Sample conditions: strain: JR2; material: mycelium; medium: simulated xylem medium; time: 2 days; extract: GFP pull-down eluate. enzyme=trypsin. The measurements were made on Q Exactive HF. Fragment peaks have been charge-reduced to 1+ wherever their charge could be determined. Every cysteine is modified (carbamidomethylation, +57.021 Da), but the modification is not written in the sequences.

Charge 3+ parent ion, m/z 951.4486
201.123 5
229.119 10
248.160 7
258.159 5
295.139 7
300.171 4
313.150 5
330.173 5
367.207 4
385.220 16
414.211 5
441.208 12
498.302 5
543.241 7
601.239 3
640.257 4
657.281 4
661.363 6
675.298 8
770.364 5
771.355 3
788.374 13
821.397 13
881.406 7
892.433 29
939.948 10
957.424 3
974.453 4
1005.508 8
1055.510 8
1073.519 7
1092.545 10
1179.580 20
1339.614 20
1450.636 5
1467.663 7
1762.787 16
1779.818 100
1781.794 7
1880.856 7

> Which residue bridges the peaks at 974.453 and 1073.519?
Between the peaks lies a gap of 99.066, matching valine (V), for which the residue mass is 99.068.

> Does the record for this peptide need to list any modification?
None to report.

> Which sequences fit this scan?
LDTGSSNLWVPSQQCSSIACYLHTK - 99%

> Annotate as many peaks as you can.
248.160 y2 +TK
385.220 y3 +H
498.302 y4 +L
661.363 y5 +Y
821.397 y6 +C
892.433 y7 +A
1005.508 y8 +I
1092.545 y9 +S
1179.580 y10 +S
1339.614 y11 +C
1467.663 y12 +Q
1779.818 y15 +PSQ
939.948 y16^2 +V
229.119 b2 +LD
330.173 b3 +T
675.298 b7
788.374 b8 +L
974.453 b9 +W
1073.519 b10 +V
367.207 y3-H2O
1450.636 y12-NH3
1762.787 y15-NH3
881.406 y15-H2O^2
543.241 b6-H2O
657.281 b7-H2O
770.364 b8-H2O
771.355 b8-NH3
957.424 b9-NH3
1055.510 b10-H2O
201.123 a2
295.139 int PSQ-H2O
300.171 int LW
313.150 int PSQ
414.211 int NLW
441.208 int PSQQ
601.239 int PSQQC

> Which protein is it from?
Peptidase A1 domain-containing protein (BJF96_g4159, A0A2J8CLK8), residues 101 to 125.

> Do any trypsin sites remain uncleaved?
Zero.